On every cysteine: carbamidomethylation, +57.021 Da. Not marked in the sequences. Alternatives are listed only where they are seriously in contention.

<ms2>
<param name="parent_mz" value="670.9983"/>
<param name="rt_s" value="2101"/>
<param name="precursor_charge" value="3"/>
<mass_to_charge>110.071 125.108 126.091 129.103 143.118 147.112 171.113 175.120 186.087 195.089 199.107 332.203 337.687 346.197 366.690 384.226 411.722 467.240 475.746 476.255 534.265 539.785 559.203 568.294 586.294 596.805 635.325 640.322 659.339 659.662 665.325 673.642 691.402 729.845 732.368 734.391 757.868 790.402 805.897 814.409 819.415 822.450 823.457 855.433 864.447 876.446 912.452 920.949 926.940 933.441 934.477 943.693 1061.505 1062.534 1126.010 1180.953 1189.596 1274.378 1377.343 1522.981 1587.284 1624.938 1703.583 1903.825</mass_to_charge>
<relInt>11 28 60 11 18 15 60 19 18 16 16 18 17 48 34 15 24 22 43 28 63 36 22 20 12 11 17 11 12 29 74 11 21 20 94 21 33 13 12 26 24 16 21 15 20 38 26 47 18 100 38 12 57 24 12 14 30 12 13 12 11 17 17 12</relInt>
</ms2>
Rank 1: [+42.0106]-KNVLGHMQQGGSPTPFDR [confident, 99%]
Modifications: acetylation on the N-terminus; Formula: C86H135N27O27S
Identified fragments:
175.120	y1+
534.265	y4+
635.325	y5+
732.368	y6+
366.690	y6++
819.415	y7+
933.441	y9+
1061.505	y10+
920.949	y17++
171.113	b1+
384.226	b3+
691.402	b6+
346.197	b6++
822.450	b7+
411.722	b7++
475.746	b8++
539.785	b9++
568.294	b10++
596.805	b11++
640.322	b12++
912.452	y17-NH3++
337.687	b6-NH3++
467.240	b8-NH3++
143.118	a1+
665.325	p-NH3+++
186.087	internal QG
195.089	internal GH
199.107	internal PT
110.071	imm(H)

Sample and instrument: The sample comes from Homo sapiens. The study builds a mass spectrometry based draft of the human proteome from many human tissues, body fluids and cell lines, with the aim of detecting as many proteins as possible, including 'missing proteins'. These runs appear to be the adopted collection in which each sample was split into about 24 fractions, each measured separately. Protease used: trypsin. Fragmentation method: HCD.